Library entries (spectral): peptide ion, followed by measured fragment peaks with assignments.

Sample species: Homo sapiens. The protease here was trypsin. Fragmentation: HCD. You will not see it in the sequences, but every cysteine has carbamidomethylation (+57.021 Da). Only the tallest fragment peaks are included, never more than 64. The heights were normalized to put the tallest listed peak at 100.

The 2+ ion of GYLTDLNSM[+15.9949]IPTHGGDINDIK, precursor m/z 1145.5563
112.688;4
147.113;14 y(1)
148.874;5
204.087;5
219.813;4
221.092;18 b(2)
224.598;5
242.188;6 y(2)-H2O
260.197;71 y(2)
270.568;4
334.177;24 b(3)
343.162;5 int. DLN
435.225;7 b(4)
489.267;10 y(4)
550.250;6 b(5)
551.082;5
602.352;24 y(5)
645.324;5 b(6)-H2O
663.335;7 b(6)
814.391;9 y(15)^2+
831.421;22 y(8)
864.407;5 b(8)
870.936;27 y(16)^2+
907.392;9
928.948;20
942.723;5
978.974;7 y(18)^2+
994.435;5
1001.658;6
1011.447;6 b(9)
1016.469;9
1017.521;5
1017.997;5
1020.487;6
1035.521;8 y(19)^2+
1041.004;5
1060.533;5 b(10)-CH4SO
1072.497;6 b(20)^2+
1096.554;6
1105.057;9
1107.516;5 b(10)-NH3
1113.048;7
1113.559;67 p-CH4SO^2+
1114.056;100 p-CH4SO^2+ iso1
1124.522;9 b(10)
1125.521;9 b(10) iso1
1136.540;7 p-H2O^2+
1137.049;62 p-NH3^2+
1166.582;88 y(11)
1209.612;5
1217.631;9
1279.665;23 y(12)
1459.671;7 b(13)
1513.728;22 y(14)
1627.774;10 y(15)
1639.348;6
1688.761;16 b(16)
2030.886;19
2048.994;6
2059.708;6
2282.552;7
P(correct): 99%